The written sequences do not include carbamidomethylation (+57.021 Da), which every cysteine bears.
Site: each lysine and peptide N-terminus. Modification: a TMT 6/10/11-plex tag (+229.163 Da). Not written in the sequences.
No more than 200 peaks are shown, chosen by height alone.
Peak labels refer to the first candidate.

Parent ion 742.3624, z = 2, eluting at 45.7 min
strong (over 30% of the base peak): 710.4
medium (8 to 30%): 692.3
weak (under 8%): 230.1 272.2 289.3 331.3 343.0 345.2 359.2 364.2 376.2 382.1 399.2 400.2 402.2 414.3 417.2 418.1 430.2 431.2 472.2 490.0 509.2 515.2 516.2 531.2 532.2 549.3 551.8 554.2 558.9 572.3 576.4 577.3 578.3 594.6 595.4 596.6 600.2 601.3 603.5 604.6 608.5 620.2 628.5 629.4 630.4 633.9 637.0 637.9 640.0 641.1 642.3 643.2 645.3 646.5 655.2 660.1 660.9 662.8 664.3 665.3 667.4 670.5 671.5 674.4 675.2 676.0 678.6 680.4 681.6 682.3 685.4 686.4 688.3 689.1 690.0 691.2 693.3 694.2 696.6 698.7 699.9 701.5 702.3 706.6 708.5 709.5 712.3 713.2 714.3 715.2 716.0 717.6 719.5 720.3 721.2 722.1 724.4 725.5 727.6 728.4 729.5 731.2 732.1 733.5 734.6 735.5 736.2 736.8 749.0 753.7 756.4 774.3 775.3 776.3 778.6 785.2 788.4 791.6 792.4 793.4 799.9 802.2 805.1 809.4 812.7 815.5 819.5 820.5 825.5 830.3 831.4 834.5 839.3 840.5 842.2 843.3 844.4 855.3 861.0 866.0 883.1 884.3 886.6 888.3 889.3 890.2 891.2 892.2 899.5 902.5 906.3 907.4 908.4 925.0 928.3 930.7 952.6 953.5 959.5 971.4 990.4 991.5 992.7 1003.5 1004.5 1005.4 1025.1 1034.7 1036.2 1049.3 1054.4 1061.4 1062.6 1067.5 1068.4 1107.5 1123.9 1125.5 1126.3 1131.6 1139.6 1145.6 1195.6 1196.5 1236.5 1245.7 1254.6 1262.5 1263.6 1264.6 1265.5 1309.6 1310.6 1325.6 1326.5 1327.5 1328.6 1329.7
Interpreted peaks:
mz,ion
417.2,y3
792.4,y6
577.3,b3
692.3,b4
1067.5,b7
733.5,p-H2O^2+
418.1,y3 isotope
578.3,b3 isotope
693.3,b4 isotope
793.4,y6 isotope
1068.4,b7 isotope
Top candidate: EAFN[Deamidated]M[Oxidation]IDQNR, 0.99
PTMs: deamidation on N4 and oxidation on M5
Formula: C59[13C]4H99N16[15N]O22S
Precursor error: +8.5 ppm
Intensity explained: 22%
Backbone bonds with an ion: 3 of 9
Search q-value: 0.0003
Observed mass: 1482.710 Da
Order taken from the database: E1-F3, M5-D7, Q8-R10

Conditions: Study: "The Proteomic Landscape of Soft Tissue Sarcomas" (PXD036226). The biological source of the sample is Homo sapiens. The sample: material: formalin-fixed paraffin-embedded tumour tissue; clinical group: soft tissue sarcoma; mixed: 10 sarcoma patient samples plus pooled reference; fraction: high-pH fraction 05. Digestion of the proteins employed trypsin. For these measurements the instrument was Orbitrap Fusion Lumos and fragmentation was done by CID. Fragments were measured at unit resolution, so match them within 0.5 m/z.